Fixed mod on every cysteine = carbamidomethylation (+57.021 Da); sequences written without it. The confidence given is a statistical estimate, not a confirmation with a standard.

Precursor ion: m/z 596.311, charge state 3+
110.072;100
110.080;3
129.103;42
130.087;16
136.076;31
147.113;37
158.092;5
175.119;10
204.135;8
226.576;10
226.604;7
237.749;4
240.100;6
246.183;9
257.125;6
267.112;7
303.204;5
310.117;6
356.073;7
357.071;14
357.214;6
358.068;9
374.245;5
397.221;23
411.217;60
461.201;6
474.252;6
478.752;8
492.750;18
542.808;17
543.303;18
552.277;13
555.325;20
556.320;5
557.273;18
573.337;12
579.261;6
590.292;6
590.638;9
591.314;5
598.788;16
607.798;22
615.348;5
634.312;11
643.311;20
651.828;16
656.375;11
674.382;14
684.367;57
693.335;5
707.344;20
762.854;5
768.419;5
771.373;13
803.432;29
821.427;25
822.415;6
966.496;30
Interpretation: RIVGEEHYETAQQVK [secure]
Modifications: none
Monoisotopic mass: 1785.9010 Da
Bonds covered: 10 of 14
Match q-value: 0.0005
From protein: ATP synthase subunit beta, chloroplastic (atpB, P19366)
Residues: 378-392
Species: Arabidopsis thaliana
Termini: one end was not made by the enzyme
Stretches of unproven order: R1-E5
Ions assigned:
ion	m/z
Imm-H	110.072
y1-H2O	129.103
y1-NH3	130.087
Imm-Y	136.076
y1	147.113
y2	246.183
int(QQ)	257.125
int(EH)	267.112
y3-NH3	357.214
y3	374.245
b7++	411.217
b8++	492.750
y9++	552.277
b5	555.325
b9++	557.273
y5	573.337
p-NH3+++	590.638
b10-H2O++	598.788
b10++	607.798
b11-H2O++	634.312
b11++	643.311
y6-H2O	656.375
y6	674.382
b6	684.367
b12++	707.344
b13-NH3++	762.854
b13++	771.373
y7	803.432
b7	821.427
y8	966.496

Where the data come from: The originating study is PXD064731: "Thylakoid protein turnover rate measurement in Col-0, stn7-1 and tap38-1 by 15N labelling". Species: Arabidopsis thaliana. Experimental condition: strain: Col-0; genotype: wild type; treatment: 15N metabolic labelling. Enzymatic digestion was performed using trypsin. Instrument = Orbitrap Exploris 240; fragmentation = HCD.